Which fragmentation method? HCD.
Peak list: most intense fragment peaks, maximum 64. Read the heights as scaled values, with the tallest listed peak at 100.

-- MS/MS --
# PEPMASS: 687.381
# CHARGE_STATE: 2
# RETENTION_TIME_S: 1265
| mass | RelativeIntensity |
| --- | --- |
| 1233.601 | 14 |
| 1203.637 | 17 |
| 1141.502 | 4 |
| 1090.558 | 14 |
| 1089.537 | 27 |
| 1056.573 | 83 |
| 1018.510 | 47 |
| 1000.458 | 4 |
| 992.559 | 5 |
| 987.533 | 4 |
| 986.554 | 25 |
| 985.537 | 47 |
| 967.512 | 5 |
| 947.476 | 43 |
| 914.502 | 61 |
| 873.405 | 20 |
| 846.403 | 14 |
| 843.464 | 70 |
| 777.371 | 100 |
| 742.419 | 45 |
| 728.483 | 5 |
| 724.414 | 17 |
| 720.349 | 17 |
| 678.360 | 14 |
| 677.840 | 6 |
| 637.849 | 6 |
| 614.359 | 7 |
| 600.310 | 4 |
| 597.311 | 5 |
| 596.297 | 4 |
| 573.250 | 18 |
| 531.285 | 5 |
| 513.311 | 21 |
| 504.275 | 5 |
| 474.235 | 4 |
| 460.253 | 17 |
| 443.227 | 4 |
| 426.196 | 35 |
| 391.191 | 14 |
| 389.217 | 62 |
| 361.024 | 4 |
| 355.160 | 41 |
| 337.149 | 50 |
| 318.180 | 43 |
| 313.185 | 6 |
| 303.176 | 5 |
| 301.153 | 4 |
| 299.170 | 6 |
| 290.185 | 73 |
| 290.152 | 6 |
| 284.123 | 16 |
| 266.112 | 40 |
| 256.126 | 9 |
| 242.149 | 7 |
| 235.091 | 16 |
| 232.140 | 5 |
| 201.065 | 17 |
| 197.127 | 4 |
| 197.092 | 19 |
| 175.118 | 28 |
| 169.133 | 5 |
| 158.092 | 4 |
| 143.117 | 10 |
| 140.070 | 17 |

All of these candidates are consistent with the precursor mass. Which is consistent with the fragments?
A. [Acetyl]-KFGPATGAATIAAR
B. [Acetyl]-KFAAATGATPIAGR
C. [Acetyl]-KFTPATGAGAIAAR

Best fit: B
b and y ions matched in the spectrum: 4 for A, 15 for B and 4 for C.

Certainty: 98%
Fragment ions: 143.117 a1, 158.092 y1-NH3, 175.118 y1, 232.140 y2, 242.149 int(IAG), 290.185 a2, 301.153 b2-NH3, 303.176 y3, 318.180 b2, 389.217 b3, 443.227 b4-NH3, 460.253 b4, 513.311 y5, 531.285 b5, 614.359 y6, 742.419 y8, 843.464 y9, 914.502 y10, 985.537 y11, 1056.573 y12, 1203.637 y13